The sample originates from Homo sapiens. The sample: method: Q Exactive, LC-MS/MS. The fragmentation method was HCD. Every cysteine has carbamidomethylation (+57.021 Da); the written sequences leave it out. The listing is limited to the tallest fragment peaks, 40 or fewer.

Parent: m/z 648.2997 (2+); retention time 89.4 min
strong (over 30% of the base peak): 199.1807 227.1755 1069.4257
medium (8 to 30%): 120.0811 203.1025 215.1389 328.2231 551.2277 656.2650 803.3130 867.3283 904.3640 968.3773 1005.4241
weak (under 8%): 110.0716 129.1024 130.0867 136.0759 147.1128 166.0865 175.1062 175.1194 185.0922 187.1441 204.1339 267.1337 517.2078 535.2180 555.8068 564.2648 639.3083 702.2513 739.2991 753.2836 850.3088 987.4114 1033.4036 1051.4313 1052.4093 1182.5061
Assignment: LLTTNSDHM[Oxidation]TF 0.99
Molecular formula: C55H86N14O20S
Monoisotopic mass: 1294.5864 Da
Bond coverage: 8 of 10
Measured neutral mass: 1294.585 Da
Order not shown by the fragments: S6-D7, H8-M9
Assigned peaks: imm H = 110.07, imm F = 120.08, y1 = 166.09, int(TT-CO) = 175.11, int(TT-H2O) = 185.09, int(LT-CO) = 187.14, a2 = 199.18, int(TT) = 203.10, int(LT) = 215.14, b2 = 227.18, y2 = 267.13, b3 = 328.22, y9++ = 535.22, y4 = 551.23, y6 = 753.28, y7-NH3 = 850.31, y7 = 867.33, y8 = 968.38, y9-CH4SO = 1005.42, y9 = 1069.43, y10 = 1182.51